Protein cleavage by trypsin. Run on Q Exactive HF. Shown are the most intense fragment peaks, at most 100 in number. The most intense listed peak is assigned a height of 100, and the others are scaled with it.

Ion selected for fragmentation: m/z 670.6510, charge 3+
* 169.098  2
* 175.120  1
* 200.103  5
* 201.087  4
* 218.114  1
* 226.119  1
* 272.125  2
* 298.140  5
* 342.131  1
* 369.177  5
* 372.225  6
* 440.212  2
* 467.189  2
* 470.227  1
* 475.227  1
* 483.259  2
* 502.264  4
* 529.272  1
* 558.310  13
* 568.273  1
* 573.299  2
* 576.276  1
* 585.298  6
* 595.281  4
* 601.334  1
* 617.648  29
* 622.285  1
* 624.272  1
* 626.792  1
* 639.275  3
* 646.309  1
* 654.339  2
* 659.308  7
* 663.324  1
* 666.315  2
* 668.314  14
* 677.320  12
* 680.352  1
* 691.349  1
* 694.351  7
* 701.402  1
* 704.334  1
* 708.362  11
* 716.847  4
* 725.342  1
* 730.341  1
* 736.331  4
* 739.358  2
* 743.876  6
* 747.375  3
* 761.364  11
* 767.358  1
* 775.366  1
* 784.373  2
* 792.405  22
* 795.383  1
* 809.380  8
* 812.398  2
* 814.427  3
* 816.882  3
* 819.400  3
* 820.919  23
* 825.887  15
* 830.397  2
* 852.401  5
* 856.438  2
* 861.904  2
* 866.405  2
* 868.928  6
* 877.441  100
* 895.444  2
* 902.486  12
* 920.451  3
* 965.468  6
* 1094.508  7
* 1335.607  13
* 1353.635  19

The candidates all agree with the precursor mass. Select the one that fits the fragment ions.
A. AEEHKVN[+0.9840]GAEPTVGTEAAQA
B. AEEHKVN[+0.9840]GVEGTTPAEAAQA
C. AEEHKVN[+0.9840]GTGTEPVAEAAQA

Pick B, AEEHKVN[+0.9840]GVEGTTPAEAAQA. The matched b and y ions number 10 for A, 16 for B and 10 for C.

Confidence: 0.99
Identified fragments:
1353.64 b13
825.89 b16++
668.31 b13-H2O++
1335.61 b13-H2O
677.32 b13++
761.36 b15++
809.38 b7
694.35 b6
1094.51 b10
965.47 b9
852.40 b17-H2O++
369.18 internal-PAEA
298.14 b5++
200.10 y2-H2O
716.85 b14-H2O++
595.28 b5
201.09 b2
816.88 b16-H2O++
866.41 b8
440.21 internal-PAEAA
467.19 b4
272.13 y3-NH3
218.11 y2
568.27 internal-PAEAAQ
576.28 b11++
626.79 b12++